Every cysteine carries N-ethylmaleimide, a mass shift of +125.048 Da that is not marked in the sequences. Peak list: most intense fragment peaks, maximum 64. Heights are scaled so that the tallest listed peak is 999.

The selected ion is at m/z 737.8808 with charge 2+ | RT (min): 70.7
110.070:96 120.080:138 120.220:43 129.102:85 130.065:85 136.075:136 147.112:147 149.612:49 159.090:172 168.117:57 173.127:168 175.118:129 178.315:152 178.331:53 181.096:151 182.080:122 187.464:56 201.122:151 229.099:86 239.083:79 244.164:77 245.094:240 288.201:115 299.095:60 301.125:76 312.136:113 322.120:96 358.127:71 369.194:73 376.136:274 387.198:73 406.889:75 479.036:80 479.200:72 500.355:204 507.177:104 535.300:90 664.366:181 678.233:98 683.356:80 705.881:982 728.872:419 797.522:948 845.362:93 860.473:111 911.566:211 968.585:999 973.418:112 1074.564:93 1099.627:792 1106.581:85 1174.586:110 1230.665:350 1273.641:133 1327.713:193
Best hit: M(+15.99)PMMGNPTVLVLR, 99%
Modifications: oxidation on M1
Chemical formula: C63H111N17O17S3
Precursor mass error: -2.4 ppm
Backbone bonds with an ion: 9 of 12
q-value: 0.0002
Measured neutral mass: 1473.747 Da
Fragment ions: y9 = 968.585; precursor-CH4SO++ = 705.881; y7 = 797.522; y10 = 1099.627; precursor-H2O++ = 728.872; y11 = 1230.665; b3 = 376.136; b2 = 245.094; y8 = 911.566; y4 = 500.355; y12 = 1327.713; y12++ = 664.366; internal TV-CO = 173.127; internal TV = 201.122; b2-CH4SO = 181.096; y1 = 175.118; y2 = 288.201; b3-CH4SO = 312.136; b4 = 507.177; b6 = 678.233; internal PM = 229.099; b3-H2O = 358.127

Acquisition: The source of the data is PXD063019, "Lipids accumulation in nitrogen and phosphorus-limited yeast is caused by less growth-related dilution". The study's record names Yarrowia lipolytica and Rhodotorula toruloides. Experimental condition: strain: IFO0880; material: cells; method: label-free data-dependent acquisition, Orbitrap Fusion Lumos. Protease used: trypsin. Fragmentation was carried out by HCD.